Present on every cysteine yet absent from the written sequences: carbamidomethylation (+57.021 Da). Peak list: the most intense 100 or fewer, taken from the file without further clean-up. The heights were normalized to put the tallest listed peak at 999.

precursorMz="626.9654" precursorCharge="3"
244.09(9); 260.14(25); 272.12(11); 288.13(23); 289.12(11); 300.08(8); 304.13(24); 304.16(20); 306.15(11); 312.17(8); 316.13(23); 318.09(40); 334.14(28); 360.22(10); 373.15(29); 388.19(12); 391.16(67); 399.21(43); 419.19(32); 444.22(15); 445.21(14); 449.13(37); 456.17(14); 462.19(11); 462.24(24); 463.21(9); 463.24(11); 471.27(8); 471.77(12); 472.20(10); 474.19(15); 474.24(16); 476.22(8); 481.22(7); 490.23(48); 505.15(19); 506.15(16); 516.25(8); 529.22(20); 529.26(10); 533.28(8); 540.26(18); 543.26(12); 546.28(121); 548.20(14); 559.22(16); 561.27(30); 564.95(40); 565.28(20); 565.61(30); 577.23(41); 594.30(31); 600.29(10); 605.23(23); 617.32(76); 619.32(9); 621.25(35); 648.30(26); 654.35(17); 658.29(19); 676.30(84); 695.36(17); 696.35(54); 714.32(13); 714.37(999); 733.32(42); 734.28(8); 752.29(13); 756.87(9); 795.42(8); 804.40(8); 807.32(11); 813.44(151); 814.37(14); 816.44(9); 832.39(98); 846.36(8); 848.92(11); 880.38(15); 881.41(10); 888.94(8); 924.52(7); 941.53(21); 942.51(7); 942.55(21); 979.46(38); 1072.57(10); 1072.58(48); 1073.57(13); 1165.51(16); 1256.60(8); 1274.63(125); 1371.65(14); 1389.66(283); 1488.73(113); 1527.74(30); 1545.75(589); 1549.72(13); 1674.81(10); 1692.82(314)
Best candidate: DAFGVDSDMKVPAFSHR (99%)
Modifications: none
Monoisotopic mass: 1877.8730 Da
Explained intensity: 76%
Cleavages seen: 13 of 16
Protein's organism: Caulobacter vibrioides
Annotation:
int(GVD)	272.12
int(DSD-18)	300.08
int(FGV)	304.16
a3	306.15
b3-18	316.13
int(DSD)	318.09
b3	334.14
b4-18	373.15
b4	391.16
y3	399.21
int(FGVD)	419.19
int(DSDM)	449.13
a5	462.24
a5 isotope	463.24
y8^2	471.27
int(DMKV)	474.24
b5	490.23
y4-17	529.26
int(PAFSH)	540.26
y4	546.28
y15^3	564.95
y15^3 isotope	565.28
y15^3 2nd isotope	565.61
y10^2	594.30
y5-17	600.29
y5	617.32
y6	714.37
y7-18	795.42
b8	807.32
y7	813.44
y8-17	924.52
y8	941.53
y9	1072.57
y9 isotope	1073.57
b11	1165.51
y11	1274.63
y12-18	1371.65
y12	1389.66
y13	1488.73
y14-18	1527.74
y14	1545.75
b15-18	1549.72
y15-18	1674.81
y15	1692.82

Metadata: Sample: Caulobacter vibrioides NA1000. Sample details: strain: NA1000; material: whole cells. Cleavage enzyme: trypsin. The instrument was timsTOF Pro.